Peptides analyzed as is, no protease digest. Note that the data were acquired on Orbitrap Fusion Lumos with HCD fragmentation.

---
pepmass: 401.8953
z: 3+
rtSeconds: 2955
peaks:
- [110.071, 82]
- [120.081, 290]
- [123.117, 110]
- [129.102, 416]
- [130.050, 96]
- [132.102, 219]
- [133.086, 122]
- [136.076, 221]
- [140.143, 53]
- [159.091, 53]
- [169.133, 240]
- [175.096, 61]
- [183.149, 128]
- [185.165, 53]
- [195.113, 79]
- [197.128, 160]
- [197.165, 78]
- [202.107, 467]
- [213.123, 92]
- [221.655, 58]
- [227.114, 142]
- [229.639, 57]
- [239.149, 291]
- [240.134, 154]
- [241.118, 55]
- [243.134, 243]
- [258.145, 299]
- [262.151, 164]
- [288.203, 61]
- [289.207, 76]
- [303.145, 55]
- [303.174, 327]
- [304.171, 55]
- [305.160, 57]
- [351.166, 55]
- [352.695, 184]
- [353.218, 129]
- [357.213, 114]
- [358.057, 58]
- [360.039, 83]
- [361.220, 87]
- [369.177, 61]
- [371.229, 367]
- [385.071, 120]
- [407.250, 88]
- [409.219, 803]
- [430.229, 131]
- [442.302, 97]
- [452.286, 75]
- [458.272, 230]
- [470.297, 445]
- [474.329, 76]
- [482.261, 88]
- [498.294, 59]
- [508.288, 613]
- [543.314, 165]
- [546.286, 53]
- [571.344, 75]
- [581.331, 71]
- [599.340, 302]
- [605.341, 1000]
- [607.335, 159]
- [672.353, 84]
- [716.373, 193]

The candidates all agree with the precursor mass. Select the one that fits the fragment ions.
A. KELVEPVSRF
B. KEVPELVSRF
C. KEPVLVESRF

Chosen: A (KELVEPVSRF).

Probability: 99%
Fragment ions:
mz,ion
409.22,y3 +SRF
508.29,y4 +V
605.34,y5 +P
303.17,y5^2
258.15,b2 +KE
371.23,b3 +L
470.30,b4 +V
599.34,b5 +E
305.16,y2-NH3
716.37,y6-H2O
240.13,b2-H2O
241.12,b2-NH3
353.22,b3-H2O
452.29,b4-H2O
581.33,b5-H2O
442.30,a4
571.34,a5
169.13,PV-CO internal
197.13,PV internal
243.13,EL internal
120.08,imm(F)